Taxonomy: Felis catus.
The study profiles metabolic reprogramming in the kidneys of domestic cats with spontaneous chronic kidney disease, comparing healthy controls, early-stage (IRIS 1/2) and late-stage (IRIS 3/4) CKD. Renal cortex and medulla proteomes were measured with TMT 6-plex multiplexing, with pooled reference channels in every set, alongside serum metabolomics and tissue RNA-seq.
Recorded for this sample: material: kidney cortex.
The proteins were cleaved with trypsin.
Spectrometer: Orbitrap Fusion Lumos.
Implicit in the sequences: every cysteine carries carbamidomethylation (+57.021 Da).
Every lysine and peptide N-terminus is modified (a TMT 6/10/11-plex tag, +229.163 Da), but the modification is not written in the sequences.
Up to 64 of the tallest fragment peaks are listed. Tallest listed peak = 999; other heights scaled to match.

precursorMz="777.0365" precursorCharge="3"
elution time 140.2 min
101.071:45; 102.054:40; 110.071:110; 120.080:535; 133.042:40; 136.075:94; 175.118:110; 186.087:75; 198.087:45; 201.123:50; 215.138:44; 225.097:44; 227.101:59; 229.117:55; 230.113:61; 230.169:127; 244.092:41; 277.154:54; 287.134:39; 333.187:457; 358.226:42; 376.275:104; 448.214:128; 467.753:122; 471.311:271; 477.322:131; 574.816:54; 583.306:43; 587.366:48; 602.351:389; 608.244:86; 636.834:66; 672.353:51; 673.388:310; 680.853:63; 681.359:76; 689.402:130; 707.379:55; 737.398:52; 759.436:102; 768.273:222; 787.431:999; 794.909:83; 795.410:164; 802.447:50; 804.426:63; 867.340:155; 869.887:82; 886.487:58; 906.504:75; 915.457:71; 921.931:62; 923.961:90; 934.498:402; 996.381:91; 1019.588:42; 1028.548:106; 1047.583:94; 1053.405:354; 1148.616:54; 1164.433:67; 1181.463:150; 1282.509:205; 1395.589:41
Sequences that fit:
- GALMANFLTQGEVCCN(deam)GTR (very strong)
Modifications: deamidation on N16 | Chemical formula: C93[13C]4H158N27[15N]O32S3 | Error: +0.6 ppm | Share of listed intensity explained: 72% | Protein: Aldehyde dehydrogenase domain-containing protein (ALDH9A1, A0ABI7W1L9) | Observed mass: 2328.088 Da
Fragment annotation:
ion	m/z
y1+	175.12
y3+	333.19
y4+	448.21
y5+	608.24
y6+	768.27
y7+	867.34
y8+	996.38
y9+	1053.41
y10+	1181.46
y11+	1282.51
y12+	1395.59
b2+	358.23
b3+	471.31
b4+	602.35
b5+	673.39
b6+	787.43
b7+	934.50
b8+	1047.58
y10-NH3+	1164.43
a6+	759.44
a7+	906.50
a8+	1019.59
internal AN	186.09
internal EV-CO	201.12
internal LT	215.14
internal EV	229.12
internal TQ	230.11
internal TQG	287.13
Q immonium	101.07
E immonium	102.05
F immonium	120.08
C(cam) immonium	133.04
whole tag	230.17